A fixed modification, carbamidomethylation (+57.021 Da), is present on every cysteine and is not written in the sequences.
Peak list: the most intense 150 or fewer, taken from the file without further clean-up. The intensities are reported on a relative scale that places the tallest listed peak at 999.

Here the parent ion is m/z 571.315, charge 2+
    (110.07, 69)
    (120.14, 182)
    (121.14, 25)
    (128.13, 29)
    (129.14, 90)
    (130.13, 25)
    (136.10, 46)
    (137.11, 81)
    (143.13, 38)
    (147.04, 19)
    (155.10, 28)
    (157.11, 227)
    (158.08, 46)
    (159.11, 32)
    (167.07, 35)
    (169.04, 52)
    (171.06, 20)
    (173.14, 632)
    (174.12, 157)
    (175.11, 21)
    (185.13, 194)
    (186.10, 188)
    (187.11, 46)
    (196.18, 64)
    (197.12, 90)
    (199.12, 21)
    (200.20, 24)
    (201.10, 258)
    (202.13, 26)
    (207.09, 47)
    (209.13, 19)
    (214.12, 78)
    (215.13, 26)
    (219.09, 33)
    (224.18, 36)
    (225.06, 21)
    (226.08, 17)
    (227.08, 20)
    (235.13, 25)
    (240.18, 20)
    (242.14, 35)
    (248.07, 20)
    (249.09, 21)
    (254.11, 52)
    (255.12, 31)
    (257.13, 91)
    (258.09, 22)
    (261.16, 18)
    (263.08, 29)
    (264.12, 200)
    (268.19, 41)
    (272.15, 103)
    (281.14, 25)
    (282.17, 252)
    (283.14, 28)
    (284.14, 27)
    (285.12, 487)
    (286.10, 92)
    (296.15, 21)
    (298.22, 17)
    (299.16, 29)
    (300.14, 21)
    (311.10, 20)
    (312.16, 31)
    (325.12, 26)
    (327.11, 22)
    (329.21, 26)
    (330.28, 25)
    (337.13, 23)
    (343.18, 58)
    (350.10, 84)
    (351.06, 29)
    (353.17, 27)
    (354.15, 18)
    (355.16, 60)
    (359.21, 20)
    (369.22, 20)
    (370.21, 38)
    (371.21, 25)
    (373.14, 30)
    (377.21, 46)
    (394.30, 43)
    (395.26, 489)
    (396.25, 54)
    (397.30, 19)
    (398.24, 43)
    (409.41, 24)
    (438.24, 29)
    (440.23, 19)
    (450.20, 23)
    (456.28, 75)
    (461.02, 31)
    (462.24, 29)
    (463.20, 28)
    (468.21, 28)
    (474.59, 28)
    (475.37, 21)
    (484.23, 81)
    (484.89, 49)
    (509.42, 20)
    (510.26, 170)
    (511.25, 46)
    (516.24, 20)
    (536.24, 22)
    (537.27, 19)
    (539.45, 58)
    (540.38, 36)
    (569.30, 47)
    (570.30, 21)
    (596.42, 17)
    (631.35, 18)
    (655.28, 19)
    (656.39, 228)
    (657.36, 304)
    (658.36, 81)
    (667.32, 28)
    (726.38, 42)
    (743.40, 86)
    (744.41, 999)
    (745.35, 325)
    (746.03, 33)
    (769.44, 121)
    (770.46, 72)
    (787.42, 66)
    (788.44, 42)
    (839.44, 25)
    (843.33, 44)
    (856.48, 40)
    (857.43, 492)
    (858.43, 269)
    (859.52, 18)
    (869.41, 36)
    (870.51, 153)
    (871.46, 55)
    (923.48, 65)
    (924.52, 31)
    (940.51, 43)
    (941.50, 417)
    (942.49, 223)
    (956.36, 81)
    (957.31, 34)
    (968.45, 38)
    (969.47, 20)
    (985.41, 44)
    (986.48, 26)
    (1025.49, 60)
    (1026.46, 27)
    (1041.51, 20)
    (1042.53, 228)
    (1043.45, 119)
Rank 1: VGQISFDLPR(+10) 99%
Modified residues: a heavy SILAC label on R10
Theoretical neutral mass: 1140.6167 Da
Species: Homo sapiens
Precursor neutral mass: 1140.615 Da
Order not fixed by the main ion series: none
Explained peaks: 120.14 imm F, 129.14 a2, 157.11 b2, 167.07 y1-H2O, 185.13 y1, 257.13 a3, 264.12 y2-H2O, 268.19 b3-NH3, 282.17 y2, 285.12 b3, 370.21 a4, 377.21 y3-H2O, 395.26 y3, 396.25 y3 iso1, 398.24 b4, 468.21 b5-NH3, 484.23 y8-H2O++, 510.26 y4, 511.25 y4 iso1, 657.36 y5, 658.36 y5 iso1, 726.38 y6-H2O, 744.41 y6, 745.35 y6 iso1, 839.44 y7-H2O, 857.43 y7, 858.43 y7 iso1, 940.51 b9-NH3, 1025.49 y9-NH3, 1026.46 y9-NH3 iso1, 1042.53 y9, 1043.45 y9 iso1

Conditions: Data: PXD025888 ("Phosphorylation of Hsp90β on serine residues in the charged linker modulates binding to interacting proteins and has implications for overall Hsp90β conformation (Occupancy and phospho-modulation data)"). The material is from Homo sapiens. For these measurements the instrument was Orbitrap Fusion. MS2 resolution: low (0.5 m/z tolerance).